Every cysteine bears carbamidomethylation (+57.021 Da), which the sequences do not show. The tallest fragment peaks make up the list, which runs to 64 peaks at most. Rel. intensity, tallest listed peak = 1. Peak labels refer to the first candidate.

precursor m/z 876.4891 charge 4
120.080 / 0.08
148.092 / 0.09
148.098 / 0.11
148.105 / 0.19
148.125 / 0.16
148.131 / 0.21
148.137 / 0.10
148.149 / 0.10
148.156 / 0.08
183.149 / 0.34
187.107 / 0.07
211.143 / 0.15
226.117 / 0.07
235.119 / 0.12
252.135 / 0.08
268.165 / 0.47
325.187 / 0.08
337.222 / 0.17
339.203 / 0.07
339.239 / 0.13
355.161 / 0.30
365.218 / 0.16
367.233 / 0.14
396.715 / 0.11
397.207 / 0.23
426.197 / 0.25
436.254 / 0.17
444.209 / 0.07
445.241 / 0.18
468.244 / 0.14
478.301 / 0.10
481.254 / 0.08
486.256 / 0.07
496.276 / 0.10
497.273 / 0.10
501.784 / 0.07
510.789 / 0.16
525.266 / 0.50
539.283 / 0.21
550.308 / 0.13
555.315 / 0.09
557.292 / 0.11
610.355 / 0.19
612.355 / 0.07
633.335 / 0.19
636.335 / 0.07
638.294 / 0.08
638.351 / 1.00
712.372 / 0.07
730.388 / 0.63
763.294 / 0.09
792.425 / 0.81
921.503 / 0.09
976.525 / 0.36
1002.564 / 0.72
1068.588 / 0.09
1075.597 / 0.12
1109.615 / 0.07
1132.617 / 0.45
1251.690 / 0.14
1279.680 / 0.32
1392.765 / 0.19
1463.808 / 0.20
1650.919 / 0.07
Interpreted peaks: 120.080: F immonium, 183.149: a2, 187.107: internal VS, 211.143: b2, 226.117: internal PAG, 235.119: internal PH, 252.135: internal PGP, 268.165: internal AVP, 325.187: internal AVPG, 339.203: b4, 355.161: internal PAGE, 365.218: internal PGPL, 367.233: internal PLGV, 397.207: y3, 426.197: internal PAGEA, 468.244: b5, 478.301: internal PLPLG, 481.254: internal VFPH, 496.276: y4, 525.266: internal PAGEAV, 539.283: b6, 610.355: a7, 633.335: y5, 638.351: b7, 712.372: y6-H2O, 730.388: y6, 792.425: b9, 976.525: y8, 1002.564: b11, 1075.597: y9, 1132.617: y10, 1279.680: y11, 1392.765: y12, 1463.808: y13
ID: IPAGEAVPGPLPLGVSVIDASVALFGVVFPHVSYK 98%
Formula: C167H260N38O44 | Error: -0.1 ppm | Matched intensity: 73% | Bonds covered: 17 of 34 | Protein match: HEAT repeat-containing protein 5B (HEATR5B, Q9P2D3) | Measured neutral mass: 3501.927 Da | Residues the ladder does not order: I1-P2, A3-G4, P8-G9, P10-L11, P12-V22, V28-F29, S33-K35

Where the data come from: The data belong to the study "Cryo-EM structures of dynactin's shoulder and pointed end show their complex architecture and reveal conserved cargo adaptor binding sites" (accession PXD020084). Species sampled: Homo sapiens. The sample: run type: fraction series; material: purified dynactin complex from brain; treatment: BS3 crosslinking; dose: 1.5 mM BS3; time: 2 hours crosslinking at 4 °C; extract: peptide size exclusion crosslink enrichment; fraction: SEC fraction 8. Protease for the digest: trypsin. These spectra were measured on Orbitrap Fusion Lumos.